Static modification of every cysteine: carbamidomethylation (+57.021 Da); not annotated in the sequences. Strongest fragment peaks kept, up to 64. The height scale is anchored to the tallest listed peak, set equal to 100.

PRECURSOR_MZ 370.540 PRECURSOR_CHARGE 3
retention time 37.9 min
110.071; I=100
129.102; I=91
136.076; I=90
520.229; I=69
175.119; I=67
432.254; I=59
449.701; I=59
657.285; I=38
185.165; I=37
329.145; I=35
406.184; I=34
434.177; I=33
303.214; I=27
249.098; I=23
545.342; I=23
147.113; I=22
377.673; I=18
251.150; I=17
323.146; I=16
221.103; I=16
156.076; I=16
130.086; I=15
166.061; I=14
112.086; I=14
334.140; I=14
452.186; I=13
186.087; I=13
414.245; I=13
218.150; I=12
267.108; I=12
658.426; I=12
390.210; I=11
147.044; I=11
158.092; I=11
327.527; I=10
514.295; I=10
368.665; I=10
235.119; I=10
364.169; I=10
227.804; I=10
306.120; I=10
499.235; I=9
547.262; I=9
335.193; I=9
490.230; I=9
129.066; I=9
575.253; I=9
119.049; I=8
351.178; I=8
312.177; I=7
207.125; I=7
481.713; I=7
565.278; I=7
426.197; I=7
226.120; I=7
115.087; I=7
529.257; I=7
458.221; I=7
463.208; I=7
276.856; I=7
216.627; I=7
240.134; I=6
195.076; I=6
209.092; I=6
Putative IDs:
1. EHGQLLEKR | 99%
Formula: C47H80N16O15 | Theoretical neutral mass: 1108.5989 Da | Protein match: Exportin-1 (Xpo1, Q6P5F9) | Observed mass: 1108.598 Da | Order not fixed by the main ion series: G3-Q4
Assigned peaks: 110.071: immonium H; 112.086: immonium R-NH3; 158.092: y1-NH3; 175.119: y1; 249.098: b2-H2O; 267.108: b2; 303.214: y2; 306.120: b3-H2O; 323.146: internal HGQ; 327.527: y8+++; 414.245: y3-H2O; 432.254: y3; 434.177: b4-H2O; 452.186: b4; 545.342: y4; 547.262: b5-H2O; 565.278: b5; 658.426: y5

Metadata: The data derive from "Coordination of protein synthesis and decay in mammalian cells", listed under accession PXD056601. The sample under study is from Mus musculus. FASP digestion (TCEP reduction, iodoacetamide alkylation, trypsin/LysC), C18 StageTip desalting; nanoLC on 50 cm C18 column, 150 min gradient, Orbitrap Exploris 480, data-dependent HCD acquisition, label-free quantification. Protein digestion was performed with trypsin. Precursors were fragmented using HCD; instrument: Orbitrap Exploris 480.